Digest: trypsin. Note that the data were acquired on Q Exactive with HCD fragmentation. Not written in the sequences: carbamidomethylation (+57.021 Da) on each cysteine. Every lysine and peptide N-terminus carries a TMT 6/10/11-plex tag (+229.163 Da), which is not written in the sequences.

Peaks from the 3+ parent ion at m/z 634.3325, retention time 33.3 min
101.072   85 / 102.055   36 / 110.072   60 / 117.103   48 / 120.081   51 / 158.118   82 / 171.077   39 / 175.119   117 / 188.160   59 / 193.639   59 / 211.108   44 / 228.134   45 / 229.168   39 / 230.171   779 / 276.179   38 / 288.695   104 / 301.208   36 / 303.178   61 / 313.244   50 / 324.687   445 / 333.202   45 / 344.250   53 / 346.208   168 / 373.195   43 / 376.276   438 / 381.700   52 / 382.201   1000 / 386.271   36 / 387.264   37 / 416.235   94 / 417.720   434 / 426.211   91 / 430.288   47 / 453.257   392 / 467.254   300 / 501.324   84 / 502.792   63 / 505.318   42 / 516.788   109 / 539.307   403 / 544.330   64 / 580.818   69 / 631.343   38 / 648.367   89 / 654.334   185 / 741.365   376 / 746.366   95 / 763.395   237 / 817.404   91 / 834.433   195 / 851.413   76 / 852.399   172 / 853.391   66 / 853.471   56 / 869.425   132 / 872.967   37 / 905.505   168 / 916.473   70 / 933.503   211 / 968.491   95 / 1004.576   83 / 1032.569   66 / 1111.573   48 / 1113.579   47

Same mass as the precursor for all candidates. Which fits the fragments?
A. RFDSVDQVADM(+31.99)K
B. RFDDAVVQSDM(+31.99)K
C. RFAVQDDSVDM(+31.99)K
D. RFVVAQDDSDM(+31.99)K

The answer is B. Number of matched b and y ions: 7 for A, 19 for B, 5 for C and 7 for D.

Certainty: 0.90
Fragment matches: Q immonium (101.072) | F immonium (120.081) | b1^2 (193.639) | internal VQ (228.134) | whole tag (230.171) | b3^2 (324.687) | b4-H2O^2 (373.195) | y1 (376.276) | b4^2 (382.201) | b1 (386.271) | b5^2 (417.720) | y5-H2O^2 (426.211) | b6^2 (467.254) | b7^2 (516.788) | y2 (539.307) | b8^2 (580.818) | b3-NH3 (631.343) | b3 (648.367) | y3 (654.334) | y4 (741.365) | b4-NH3 (746.366) | b4 (763.395) | b5-NH3 (817.404) | b5 (834.433) | y5-H2O (851.413) | y5-NH3 (852.399) | y5 (869.425) | a6 (905.505) | b6-NH3 (916.473) | b6 (933.503) | y6 (968.491) | a7 (1004.576) | b7 (1032.569)